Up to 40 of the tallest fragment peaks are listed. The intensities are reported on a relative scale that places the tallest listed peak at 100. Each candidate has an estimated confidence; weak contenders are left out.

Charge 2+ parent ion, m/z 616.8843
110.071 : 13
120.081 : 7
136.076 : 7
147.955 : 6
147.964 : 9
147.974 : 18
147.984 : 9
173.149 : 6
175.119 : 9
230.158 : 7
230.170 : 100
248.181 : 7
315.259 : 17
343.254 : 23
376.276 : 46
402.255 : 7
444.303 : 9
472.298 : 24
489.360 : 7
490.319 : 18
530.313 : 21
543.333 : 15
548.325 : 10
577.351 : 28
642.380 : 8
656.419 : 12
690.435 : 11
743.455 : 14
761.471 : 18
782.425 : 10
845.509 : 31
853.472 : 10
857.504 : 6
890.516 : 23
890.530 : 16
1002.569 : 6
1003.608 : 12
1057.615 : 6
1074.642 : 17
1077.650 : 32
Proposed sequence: [TMT6plex]-IEALSNK[TMT6plex] (confidence 99%)
PTMs: a TMT 6/10/11-plex tag on the N-terminus and a TMT 6/10/11-plex tag on K7; Bonds covered: 6 of 6; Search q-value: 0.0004; Source protein: TNF receptor-associated factor (TRAF2, A0A8C0MGX5); Location: 378-384; Protein's organism: Canis lupus
Ion assignments:
110.071 : 13 [none]
120.081 : 7 [none]
136.076 : 7 [none]
147.955 : 6 [none]
147.964 : 9 [none]
147.974 : 18 [none]
147.984 : 9 [none]
173.149 : 6 [none]
175.119 : 9 [none]
230.158 : 7 [none]
230.170 : 100 [intact tag]
248.181 : 7 [none]
315.259 : 17 [a1]
343.254 : 23 [b1]
376.276 : 46 [y1]
402.255 : 7 [none]
444.303 : 9 [a2]
472.298 : 24 [b2]
489.360 : 7 [none]
490.319 : 18 [y2]
530.313 : 21 [none]
543.333 : 15 [b3]
548.325 : 10 [none]
577.351 : 28 [y3]
642.380 : 8 [none]
656.419 : 12 [b4]
690.435 : 11 [y4]
743.455 : 14 [b5]
761.471 : 18 [y5]
782.425 : 10 [none]
845.509 : 31 [none]
853.472 : 10 [none]
857.504 : 6 [none]
890.516 : 23 [y6]
890.530 : 16 [none]
1002.569 : 6 [none]
1003.608 : 12 [none]
1057.615 : 6 [none]
1074.642 : 17 [none]
1077.650 : 32 [none]

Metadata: The sample was obtained from Canis lupus familiaris. Digestion of the proteins employed trypsin. The experiment used Orbitrap Fusion Lumos as its mass spectrometer.